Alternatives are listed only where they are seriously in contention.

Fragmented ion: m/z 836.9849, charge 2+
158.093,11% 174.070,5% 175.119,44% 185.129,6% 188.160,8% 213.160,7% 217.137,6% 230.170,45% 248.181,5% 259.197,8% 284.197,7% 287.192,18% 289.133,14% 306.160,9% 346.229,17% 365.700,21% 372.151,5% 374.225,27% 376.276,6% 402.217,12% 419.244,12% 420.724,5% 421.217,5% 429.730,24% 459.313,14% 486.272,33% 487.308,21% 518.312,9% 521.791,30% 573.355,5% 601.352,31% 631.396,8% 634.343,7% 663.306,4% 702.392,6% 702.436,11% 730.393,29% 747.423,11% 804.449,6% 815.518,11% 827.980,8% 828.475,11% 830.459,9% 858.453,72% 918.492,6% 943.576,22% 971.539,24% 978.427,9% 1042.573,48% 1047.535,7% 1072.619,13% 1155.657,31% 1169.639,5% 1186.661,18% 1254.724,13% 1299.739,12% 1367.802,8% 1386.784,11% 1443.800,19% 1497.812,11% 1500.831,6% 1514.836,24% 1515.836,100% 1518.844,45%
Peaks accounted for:
y1 +R: 175.119
y2 +M: 306.160
y3 +L: 419.244
y4 +V: 518.312
y5 +L: 631.396
y6 +A: 702.436
y7 +I: 815.518
y8 +Q: 943.576
y9 +E: 1072.619
y10 +N: 1186.661
y11 +L: 1299.739
y12 +S: 1386.784
b1 +[TMT6plex]-G: 287.192
b2 +S: 374.225
b3 +L: 487.308
b4 +N: 601.352
b5 +E: 730.393
b6 +Q: 858.453
b7 +I: 971.539
b8 +A: 1042.573
b9 +L: 1155.657
b10 +V: 1254.724
b11 +L: 1367.802
y1-17: 158.093
y2-17: 289.133
y3-17: 402.217
y10-17: 1169.639
a1: 259.197
a2: 346.229
a3: 459.313
a4: 573.355
a6: 830.459
precursor-18^2: 827.980
precursor-17^2: 828.475
int IA: 185.129
int LV: 213.160
int ALV: 284.197
int NEQ: 372.151
whole tag: 230.170
Interpretation: [TMT6plex]-GSLNEQIALVLMR [almost certain, 99%]
Molecular formula: C70[13C]4H130N19[15N]O21S
Theoretical neutral mass: 1671.9545 Da
Precursor mass error: +0.5 ppm
Observed mass: 1671.955 Da
Stretches of unproven order: none

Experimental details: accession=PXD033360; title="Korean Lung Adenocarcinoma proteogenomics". This sample is of Homo sapiens origin. Sample conditions: material: lung tissue; clinical group: never-smoker lung adenocarcinoma without EGFR or ALK alteration; extract: tryptic peptides, high-pH reversed-phase fraction, global proteome; fraction: 16. Digestion of the proteins employed trypsin. These are HCD spectra acquired on Q Exactive.